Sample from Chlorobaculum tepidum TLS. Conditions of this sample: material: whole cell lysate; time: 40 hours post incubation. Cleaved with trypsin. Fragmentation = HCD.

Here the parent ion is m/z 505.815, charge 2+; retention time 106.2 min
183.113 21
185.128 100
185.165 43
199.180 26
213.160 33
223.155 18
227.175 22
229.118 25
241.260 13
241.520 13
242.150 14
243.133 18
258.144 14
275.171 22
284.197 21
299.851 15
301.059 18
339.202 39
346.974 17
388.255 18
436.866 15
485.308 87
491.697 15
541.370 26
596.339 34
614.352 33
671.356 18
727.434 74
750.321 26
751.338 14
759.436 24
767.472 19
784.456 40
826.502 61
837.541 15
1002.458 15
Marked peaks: 275.171 = y2 | 388.255 = y3 | 485.308 = y4 | 614.352 = y5 | 727.434 = y6 | 826.502 = y7 | 185.128 = b2 | 284.197 = b3 | 258.144 = y2-NH3 | 596.339 = y5-H2O | 185.165 = internal LV-CO | 213.160 = internal LV | 242.150 = internal LQ | 243.133 = internal LE | 339.202 = internal PLQ
Potential peptides:
1. ALVLEPLQK, 0.99
Mods: none | Calculated monoisotopic mass: 1009.6172 Da | Bonds covered: 6 of 8 | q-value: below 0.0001 | Protein's organism: Chlorobaculum tepidum | Observed mass: 1009.615 Da | Stretches of unproven order: A1-L2, Q8-K9